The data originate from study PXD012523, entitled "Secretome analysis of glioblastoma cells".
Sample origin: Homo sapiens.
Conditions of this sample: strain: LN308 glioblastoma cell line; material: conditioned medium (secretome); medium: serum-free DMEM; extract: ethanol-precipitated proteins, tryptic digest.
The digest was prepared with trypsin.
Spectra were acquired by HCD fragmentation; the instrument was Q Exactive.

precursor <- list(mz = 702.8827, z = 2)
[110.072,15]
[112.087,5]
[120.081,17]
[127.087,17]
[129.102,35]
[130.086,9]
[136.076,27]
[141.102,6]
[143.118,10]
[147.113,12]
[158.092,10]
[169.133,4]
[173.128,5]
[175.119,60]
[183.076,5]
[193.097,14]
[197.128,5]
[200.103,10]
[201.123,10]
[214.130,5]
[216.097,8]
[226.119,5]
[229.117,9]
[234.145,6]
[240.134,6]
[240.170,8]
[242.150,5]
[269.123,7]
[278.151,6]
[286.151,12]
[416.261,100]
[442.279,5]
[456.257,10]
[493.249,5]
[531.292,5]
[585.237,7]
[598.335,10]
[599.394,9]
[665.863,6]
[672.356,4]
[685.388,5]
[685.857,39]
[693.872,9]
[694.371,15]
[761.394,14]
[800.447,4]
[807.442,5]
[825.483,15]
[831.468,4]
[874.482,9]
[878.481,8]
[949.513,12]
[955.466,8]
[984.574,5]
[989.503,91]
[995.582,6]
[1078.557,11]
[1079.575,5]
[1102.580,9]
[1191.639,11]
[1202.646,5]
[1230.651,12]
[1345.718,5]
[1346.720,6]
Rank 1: (cam)-RLEAAYLDLQR
Confidence: more likely than not, 65%
Runners-up: anything else, less likely, 35%
Annotation:
mz,ion
112.087,R-NH3 immonium
136.076,Y immonium
158.092,y1-NH3
175.119,y1
201.123,internal-LD-CO
214.130,b1
229.117,internal-LD
242.150,internal-LQ
286.151,y2-NH3
416.261,y3
456.257,b3
531.292,y4
598.335,b5
693.872,prec-H2O++
694.371,prec-NH3++
761.394,b6
807.442,y6
874.482,b7
878.481,y7
949.513,y8
989.503,b8
1078.557,y9
1102.580,b9
1191.639,y10
1230.651,b10